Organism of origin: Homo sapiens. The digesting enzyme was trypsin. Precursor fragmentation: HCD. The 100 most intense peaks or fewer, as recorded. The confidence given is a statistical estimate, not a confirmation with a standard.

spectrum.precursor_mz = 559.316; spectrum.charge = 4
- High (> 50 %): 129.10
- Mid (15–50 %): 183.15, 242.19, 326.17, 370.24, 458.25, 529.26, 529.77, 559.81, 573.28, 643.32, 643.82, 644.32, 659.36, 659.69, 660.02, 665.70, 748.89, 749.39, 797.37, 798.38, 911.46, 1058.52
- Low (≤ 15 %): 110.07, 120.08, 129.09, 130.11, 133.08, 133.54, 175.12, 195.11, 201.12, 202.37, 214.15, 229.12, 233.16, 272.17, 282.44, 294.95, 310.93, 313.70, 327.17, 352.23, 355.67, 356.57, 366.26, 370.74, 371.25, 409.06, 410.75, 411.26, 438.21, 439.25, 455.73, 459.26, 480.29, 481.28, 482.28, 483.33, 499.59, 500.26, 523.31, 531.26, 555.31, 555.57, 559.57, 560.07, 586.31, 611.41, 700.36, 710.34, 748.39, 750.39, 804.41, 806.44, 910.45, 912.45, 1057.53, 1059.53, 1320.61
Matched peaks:
- y1 +R, 175.12
- y2 +P, 272.17
- y3 +W, 458.25
- y4 +D, 573.28
- y5 +H, 710.34
- y5 2+, 355.67
- y6 +S, 797.37
- y7 +L, 910.45
- y7 2+, 455.73
- y8 +F, 1057.53
- y8 2+, 529.26
- y10 2+ +DI, 643.32
- y12 2+ +PI, 748.39
- b2 +LK, 242.19
- b3 +Q, 370.24
- b4 +L, 483.33
- b5 +K, 611.41
- b3-H2O, 352.23
- b4-H2O 2+, 233.16
- internal PID, 326.17
- internal PIDI, 439.25
- immonium H, 110.07
- immonium F, 120.08
- internal PID isotope, 327.17
- b3 isotope, 371.25
- y3 isotope, 459.26
- y8 2+ isotope, 529.77
- y10 2+ isotope, 643.82
- y10 2+ 2nd isotope, 644.32
- y6 isotope, 798.38
Best hit: LKQLKQPIDIFLSHDWPR [99%]
Modified residues: none
Calculated mass: 2233.2372 Da
Protein: Lariat debranching enzyme (DBR1, Q9UK59)
Observed mass: 2233.235 Da